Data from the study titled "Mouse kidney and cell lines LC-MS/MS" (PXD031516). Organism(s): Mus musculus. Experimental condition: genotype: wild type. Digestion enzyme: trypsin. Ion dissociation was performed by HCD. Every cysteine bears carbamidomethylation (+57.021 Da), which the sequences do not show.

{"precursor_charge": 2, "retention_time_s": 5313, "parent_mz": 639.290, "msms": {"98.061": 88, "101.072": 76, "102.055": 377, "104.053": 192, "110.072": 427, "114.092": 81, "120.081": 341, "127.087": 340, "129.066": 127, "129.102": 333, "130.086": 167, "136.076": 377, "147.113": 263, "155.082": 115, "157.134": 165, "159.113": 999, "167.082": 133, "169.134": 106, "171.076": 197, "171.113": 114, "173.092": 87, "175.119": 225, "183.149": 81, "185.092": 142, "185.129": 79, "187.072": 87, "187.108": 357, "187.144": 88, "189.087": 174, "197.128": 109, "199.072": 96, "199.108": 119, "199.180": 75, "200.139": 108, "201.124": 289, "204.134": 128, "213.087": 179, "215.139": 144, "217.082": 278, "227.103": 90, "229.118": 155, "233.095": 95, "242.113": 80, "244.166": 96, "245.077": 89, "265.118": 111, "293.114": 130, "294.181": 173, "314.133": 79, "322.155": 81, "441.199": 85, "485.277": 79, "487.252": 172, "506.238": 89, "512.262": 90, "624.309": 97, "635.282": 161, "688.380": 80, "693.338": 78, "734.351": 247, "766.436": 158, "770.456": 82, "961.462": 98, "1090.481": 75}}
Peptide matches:
- TDEDYNFVFK [0.90]
Modifications: none | Molecular formula: C59H80N12O20 | Share of listed intensity explained: 24% | Bonds covered: 3 of 9 | Protein's organism: Mus musculus
Peaks accounted for: 147.113 y1; 294.181 y2; 217.082 b2; 129.102 y1-H2O; 130.086 y1-NH3; 199.072 b2-H2O; 189.087 a2; 102.055 immonium E; 120.081 immonium F; 136.076 immonium Y